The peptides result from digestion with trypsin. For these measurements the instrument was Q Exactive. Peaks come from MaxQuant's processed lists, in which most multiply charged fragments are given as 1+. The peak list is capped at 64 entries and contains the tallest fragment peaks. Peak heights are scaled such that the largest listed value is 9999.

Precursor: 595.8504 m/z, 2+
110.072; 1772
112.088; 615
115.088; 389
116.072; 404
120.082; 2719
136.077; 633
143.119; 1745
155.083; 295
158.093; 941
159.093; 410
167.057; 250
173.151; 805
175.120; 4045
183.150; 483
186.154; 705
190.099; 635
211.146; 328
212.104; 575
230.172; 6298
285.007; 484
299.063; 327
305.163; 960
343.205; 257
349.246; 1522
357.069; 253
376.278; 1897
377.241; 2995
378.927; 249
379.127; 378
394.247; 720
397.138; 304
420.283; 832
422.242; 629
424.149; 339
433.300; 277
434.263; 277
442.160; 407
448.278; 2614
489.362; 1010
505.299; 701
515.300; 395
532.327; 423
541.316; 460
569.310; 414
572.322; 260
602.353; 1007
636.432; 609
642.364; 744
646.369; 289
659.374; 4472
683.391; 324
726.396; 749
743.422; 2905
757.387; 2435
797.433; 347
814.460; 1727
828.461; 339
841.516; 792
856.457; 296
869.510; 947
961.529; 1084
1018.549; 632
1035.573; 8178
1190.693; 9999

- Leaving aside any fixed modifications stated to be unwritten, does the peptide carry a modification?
  Yes. What should be reported: a TMT 6/10/11-plex tag on the N-terminus.

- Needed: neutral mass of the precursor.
  1189.686 Da; that is (m/z − 1.00728) times 2.

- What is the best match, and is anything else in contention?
  [TMT6plex]-FAPGGPLFR (very high, 99%)

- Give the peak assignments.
  1190.69 precursor | 230.17 whole tag | 659.37 b5 | 175.12 y1 | 377.24 b1 | 743.42 y7 | 120.08 immonium F | 448.28 b2 | 814.46 y8 | 349.25 a1 | 602.35 b4 | 305.16 y2-NH3 | 869.51 b7 | 158.09 y1-NH3 | 420.28 a2 | 841.52 a7 | 726.40 y7-NH3 | 422.24 internal PGGPL | 112.09 immonium R-NH3 | 212.10 internal PGG | 532.33 y4 | 569.31 internal PGGPLF | 515.30 y4-NH3 | 797.43 y8-NH3 | 646.37 y6 | 572.32 y5-NH3

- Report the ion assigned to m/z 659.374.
  m/z 659.374: b5, the first 5 residues (FAPGG), charge 1+.

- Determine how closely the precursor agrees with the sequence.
  The calculated m/z is 595.8478, so the error is +4.3 ppm.

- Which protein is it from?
  NADP oxidoreductase (H16_B0068, Q0K550), residues 231 to 239.

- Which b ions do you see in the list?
  b1, b2, b4, b5 and b7.